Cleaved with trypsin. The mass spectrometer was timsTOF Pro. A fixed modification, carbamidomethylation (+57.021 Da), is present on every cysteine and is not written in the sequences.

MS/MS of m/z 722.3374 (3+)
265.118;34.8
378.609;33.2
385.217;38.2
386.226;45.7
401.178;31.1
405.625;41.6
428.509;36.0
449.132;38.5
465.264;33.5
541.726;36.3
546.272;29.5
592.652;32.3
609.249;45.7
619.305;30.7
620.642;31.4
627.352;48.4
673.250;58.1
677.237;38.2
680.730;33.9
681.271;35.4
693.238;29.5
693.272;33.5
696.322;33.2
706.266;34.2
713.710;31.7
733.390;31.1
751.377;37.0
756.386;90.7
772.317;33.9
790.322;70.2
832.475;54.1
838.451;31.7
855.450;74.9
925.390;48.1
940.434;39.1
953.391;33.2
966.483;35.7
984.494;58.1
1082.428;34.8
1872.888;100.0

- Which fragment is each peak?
  756.386 -> y6, 855.450 -> y7, 790.322 -> b7, 984.494 -> y8, 627.352 -> y5, 925.390 -> a8, 940.434 -> y15^2, 449.132 -> int. EGDM(ox), 385.217 -> y3, 677.237 -> b6, 966.483 -> y8-H2O, 1082.428 -> b9, 772.317 -> b7-H2O, 953.391 -> b8

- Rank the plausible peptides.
  1. VEGDM(ox)EIYEVEVEELHTK - very strong, 99%

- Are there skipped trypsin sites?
  Missed cleavages: none.

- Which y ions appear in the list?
  y3, y5, y6, y7, y8 and y15.